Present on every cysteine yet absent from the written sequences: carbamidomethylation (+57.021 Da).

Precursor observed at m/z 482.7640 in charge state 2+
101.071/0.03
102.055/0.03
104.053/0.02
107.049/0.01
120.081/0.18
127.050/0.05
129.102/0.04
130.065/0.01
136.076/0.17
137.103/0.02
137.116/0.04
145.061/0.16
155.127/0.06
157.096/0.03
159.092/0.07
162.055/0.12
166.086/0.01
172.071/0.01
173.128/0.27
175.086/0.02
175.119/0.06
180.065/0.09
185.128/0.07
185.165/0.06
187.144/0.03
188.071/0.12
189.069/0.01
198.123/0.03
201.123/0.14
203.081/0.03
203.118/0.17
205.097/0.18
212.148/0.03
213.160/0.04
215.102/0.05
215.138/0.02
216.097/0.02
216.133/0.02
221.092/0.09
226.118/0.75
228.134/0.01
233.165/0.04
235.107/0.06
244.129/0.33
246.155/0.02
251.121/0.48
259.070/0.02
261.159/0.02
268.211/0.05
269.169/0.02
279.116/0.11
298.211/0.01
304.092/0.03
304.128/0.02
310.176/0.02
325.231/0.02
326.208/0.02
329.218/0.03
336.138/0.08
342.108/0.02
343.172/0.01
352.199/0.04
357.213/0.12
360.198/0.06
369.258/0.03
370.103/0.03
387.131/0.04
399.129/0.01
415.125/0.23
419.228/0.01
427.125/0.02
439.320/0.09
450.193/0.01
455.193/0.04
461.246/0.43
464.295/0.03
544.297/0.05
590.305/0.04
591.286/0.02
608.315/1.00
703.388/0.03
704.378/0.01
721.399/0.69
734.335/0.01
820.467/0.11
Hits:
1) (carb)-TVLFTNAR - 99%
Protein: Exosome RNA helicase MTR4 (MTREX, P42285) | Protein's organism: Homo sapiens | Observed mass: 963.513 Da | Order not fixed by the main ion series: none
Peaks accounted for: 120.081: F immonium; 145.061: b1; 175.119: y1; 185.165: VL-CO internal; 213.160: VL internal; 216.097: TN internal; 216.133: a2; 226.118: b2-H2O; 233.165: LF-CO internal; 244.129: b2; 246.155: y2; 261.159: LF internal; 329.218: a3; 343.172: y3-NH3; 352.199: y6-H2O++; 357.213: b3; 360.198: y3; 461.246: y4; 590.305: y5-H2O; 591.286: y5-NH3; 608.315: y5; 703.388: y6-H2O; 704.378: y6-NH3; 721.399: y6; 820.467: y7

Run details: The sample derives from Homo sapiens. Experimental condition: material: cells; strain: 143B.TK- and its rho0 derivative (mixed); method: SILAC labelling, Q Exactive; silac mix: rho0 cells versus parental 143B.TK- cells. Enzymatic digestion was performed using trypsin. Fragmentation type: HCD.